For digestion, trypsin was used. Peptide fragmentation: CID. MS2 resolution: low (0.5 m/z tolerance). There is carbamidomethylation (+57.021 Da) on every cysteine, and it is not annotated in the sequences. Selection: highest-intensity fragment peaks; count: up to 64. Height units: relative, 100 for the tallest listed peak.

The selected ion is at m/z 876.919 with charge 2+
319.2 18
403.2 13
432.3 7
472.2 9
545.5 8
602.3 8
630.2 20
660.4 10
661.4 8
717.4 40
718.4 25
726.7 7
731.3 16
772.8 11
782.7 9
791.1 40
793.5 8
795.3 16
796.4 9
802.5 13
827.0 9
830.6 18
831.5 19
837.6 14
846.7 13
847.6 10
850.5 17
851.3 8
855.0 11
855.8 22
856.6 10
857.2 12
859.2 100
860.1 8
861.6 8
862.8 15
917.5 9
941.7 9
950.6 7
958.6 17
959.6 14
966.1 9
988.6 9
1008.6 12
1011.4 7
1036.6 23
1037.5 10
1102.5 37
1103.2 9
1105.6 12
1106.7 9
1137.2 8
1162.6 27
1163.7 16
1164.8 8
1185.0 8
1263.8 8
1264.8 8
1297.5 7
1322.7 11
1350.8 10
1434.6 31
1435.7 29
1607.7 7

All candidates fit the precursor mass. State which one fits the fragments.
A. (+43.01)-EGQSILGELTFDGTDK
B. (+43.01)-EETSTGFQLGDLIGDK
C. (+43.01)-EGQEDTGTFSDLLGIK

B: (+43.01)-EETSTGFQLGDLIGDK. Count the b and y ions that match: 2 for A, 17 for B and 4 for C.

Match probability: 0.85
Ion assignments: 791.1 = y15^2, 717.4 = y7, 1434.6 = b13, 1435.7 = b13+i, 1162.6 = y11, 1036.6 = b9, 630.2 = b6-H2O, 830.6 = y8, 319.2 = y3, 958.6 = y9, 1163.7 = y11+i, 795.3 = b7, 403.2 = b3, 1105.6 = y10, 1037.5 = b9+i, 1350.8 = y13, 660.4 = y6, 472.2 = b4-H2O, 1106.7 = y10+i, 796.4 = b7+i, 1263.8 = y12, 1264.8 = y12+i, 545.5 = y5, 432.3 = y4, 726.7 = y14^2